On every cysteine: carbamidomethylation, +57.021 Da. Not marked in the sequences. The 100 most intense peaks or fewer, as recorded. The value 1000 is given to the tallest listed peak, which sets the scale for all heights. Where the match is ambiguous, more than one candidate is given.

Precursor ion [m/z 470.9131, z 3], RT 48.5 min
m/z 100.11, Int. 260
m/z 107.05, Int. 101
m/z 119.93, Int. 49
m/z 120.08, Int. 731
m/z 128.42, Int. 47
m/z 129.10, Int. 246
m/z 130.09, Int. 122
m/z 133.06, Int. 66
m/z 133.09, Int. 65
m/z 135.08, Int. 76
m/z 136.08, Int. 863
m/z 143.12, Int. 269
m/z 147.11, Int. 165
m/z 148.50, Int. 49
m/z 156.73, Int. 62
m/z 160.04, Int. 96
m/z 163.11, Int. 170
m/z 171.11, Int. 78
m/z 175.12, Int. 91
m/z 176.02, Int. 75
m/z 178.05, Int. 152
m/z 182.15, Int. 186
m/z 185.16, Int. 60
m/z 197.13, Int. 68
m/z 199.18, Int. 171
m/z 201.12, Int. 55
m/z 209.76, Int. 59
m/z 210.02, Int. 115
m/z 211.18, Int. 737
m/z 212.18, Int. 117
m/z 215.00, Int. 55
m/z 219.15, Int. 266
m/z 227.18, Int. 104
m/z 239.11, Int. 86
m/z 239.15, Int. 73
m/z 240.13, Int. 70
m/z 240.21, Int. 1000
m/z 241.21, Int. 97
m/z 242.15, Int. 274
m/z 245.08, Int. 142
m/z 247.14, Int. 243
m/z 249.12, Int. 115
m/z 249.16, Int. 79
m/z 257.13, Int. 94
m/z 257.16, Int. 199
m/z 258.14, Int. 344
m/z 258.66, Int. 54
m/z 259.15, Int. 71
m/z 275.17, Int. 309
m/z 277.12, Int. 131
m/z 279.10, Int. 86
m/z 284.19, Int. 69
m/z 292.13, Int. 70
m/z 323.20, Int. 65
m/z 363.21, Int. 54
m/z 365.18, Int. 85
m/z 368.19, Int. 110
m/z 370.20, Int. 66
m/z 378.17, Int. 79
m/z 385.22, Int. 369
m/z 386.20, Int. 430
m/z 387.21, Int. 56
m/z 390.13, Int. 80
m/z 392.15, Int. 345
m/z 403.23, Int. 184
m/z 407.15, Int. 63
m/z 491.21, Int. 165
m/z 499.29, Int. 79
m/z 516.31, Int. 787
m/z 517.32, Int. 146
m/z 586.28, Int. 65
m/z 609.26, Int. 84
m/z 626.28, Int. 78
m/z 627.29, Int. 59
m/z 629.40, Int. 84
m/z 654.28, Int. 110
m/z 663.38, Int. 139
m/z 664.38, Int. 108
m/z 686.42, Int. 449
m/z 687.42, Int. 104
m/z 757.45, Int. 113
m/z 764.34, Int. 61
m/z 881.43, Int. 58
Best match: VFEDYAGIIQQK
Estimated probability: 99%
Mods: none; Monoisotopic mass: 1409.7191 Da; Precursor mass error: -1.1 ppm; Order taken from the database: V1-F2, E3-D4
Fragment matches: Imm-F at 120.08 | y1-H2O at 129.10 | y1-NH3 at 130.09 | Imm-Y at 136.08 | GI-CO internal at 143.12 | y1 at 147.11 | GI internal at 171.11 | II-CO internal at 199.18 | a2 at 219.15 | II internal at 227.18 | IQ internal at 242.15 | ED internal at 245.08 | b2 at 247.14 | FE-CO internal at 249.12 | y2-H2O at 257.16 | y2-NH3 at 258.14 | y4++ at 258.66 | y2-NH3 iso1 at 259.15 | y2 at 275.17 | FE internal at 277.12 | DY internal at 279.10 | GII internal at 284.19 | YAG internal at 292.13 | y3-H2O at 385.22 | y3-NH3 at 386.20 | y3-NH3 iso1 at 387.21 | FED internal at 392.15 | y3 at 403.23 | b4 at 491.21 | y4-NH3 at 499.29 | y4 at 516.31 | y4 iso1 at 517.32 | a5 at 626.28 | a5 iso1 at 627.29 | y5 at 629.40 | b5 at 654.28 | y6 at 686.42 | y6 iso1 at 687.42 | y7 at 757.45

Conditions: Enzyme used for proteolysis: trypsin. Peptides were fragmented with HCD and the spectra were recorded on Q Exactive.